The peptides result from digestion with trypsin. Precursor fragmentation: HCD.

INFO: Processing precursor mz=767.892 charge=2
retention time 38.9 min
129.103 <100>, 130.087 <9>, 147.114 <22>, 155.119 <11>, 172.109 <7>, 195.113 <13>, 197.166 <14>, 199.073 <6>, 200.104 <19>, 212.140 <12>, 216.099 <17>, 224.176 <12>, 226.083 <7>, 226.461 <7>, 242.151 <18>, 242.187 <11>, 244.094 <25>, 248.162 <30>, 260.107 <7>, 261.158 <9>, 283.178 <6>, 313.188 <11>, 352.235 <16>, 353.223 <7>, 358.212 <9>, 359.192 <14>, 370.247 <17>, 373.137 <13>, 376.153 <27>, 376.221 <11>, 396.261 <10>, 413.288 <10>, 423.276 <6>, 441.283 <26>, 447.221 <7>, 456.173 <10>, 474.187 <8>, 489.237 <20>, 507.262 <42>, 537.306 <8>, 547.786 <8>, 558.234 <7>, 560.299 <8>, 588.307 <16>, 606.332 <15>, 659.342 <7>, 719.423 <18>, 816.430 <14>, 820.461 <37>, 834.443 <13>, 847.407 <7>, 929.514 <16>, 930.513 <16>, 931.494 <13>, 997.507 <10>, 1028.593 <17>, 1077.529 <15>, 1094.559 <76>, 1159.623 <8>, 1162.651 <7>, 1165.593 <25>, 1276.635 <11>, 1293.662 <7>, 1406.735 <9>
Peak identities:
147.114	y1 +K
261.158	y2 +N
537.306	y4 +YL
820.461	y7 +PSV
1162.651	y10 +TLQ
244.094	b2 +NE
373.137	b3 +E
474.187	b4 +T
129.103	y1-H2O
130.087	y1-NH3
930.513	y8-H2O
931.494	y8-NH3
226.083	b2-H2O
456.173	b4-H2O
216.099	a2
Peptide: NEETLQPSVYLNK 0.99
Modifications: none | Elemental formula: C67H107N17O24 | Calculated mass: 1533.7675 Da | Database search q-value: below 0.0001 | Measured neutral mass: 1533.769 Da